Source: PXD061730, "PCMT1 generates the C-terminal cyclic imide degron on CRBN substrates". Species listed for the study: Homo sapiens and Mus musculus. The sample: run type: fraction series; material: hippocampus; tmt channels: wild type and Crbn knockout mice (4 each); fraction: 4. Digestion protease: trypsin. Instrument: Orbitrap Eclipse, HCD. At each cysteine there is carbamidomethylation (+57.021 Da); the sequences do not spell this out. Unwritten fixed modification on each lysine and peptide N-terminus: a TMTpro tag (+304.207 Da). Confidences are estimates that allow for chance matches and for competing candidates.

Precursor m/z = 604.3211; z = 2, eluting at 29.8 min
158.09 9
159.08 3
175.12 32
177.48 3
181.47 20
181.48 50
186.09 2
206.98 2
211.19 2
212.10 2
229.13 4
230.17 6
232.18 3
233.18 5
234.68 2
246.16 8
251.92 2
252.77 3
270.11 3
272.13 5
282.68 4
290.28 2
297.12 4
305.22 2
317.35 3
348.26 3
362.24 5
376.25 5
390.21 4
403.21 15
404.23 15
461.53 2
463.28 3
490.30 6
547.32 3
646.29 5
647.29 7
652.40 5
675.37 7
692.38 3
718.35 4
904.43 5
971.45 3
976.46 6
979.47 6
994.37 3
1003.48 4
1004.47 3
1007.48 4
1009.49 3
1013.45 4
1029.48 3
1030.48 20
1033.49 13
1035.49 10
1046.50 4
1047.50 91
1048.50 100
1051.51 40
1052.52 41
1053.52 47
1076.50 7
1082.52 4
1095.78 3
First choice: GQGQEGTAR
ID confidence: fairly high
Elemental formula: C42[13C]7H83N15[15N]2O18
Precursor mass error: -0.1 ppm
Share of listed intensity explained: 14%
Bond coverage: 7 of 8
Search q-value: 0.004
Residues whose order the peaks leave open: G6-T7
Fragment matches:
y1: 175.12
y4: 404.23
y1-NH3: 158.09
y2: 246.16
b4: 675.37
b2: 490.30
b1: 362.24
y2-NH3: 229.13
y7: 718.35
b3: 547.32
intact tag: 305.22